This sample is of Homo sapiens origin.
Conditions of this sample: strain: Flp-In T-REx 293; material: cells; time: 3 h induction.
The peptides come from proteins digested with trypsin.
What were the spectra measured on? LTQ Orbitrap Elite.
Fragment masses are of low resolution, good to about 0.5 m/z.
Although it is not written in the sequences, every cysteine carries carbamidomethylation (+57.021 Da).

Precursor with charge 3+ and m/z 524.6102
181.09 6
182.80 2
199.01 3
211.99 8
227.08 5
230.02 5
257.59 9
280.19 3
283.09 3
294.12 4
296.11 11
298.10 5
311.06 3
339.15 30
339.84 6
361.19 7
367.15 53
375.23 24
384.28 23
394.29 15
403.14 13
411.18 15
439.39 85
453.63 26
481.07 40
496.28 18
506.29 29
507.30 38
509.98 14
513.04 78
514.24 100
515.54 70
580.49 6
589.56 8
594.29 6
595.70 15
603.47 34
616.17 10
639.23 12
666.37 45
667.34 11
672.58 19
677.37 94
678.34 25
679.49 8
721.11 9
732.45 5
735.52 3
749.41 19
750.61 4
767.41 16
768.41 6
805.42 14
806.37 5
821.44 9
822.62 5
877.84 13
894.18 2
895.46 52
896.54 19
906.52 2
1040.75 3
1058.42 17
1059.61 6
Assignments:
181.09	y1
296.11	y2
367.15	y3
514.24	y4
257.59	y4++
677.37	y5
339.15	y5++
805.42	y6
403.14	y6++
906.52	y7
453.63	y7++
496.28	b5
666.37	b7
767.41	b8
384.28	b8++
895.46	b9
1058.42	b10
603.47	b11++
639.23	b12++
749.41	b8-H2O
375.23	b8-H2O++
439.39	b9-H2O++
594.29	b11-H2O++
667.34	b7 13C
678.34	y5 13C
750.61	b8-H2O 13C
768.41	b8 13C
806.37	y6 13C
896.54	b9 13C
1059.61	b10 13C
Best candidate: LPIGDVATQYFADR(+6)
Probability correct: 99%
Next best: none
PTMs: a heavy SILAC label on R14
Backbone bonds with an ion: 8 of 13
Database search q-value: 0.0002
Neutral mass: 1570.809 Da
Residues whose order the peaks leave open: L1-D5, V6-A7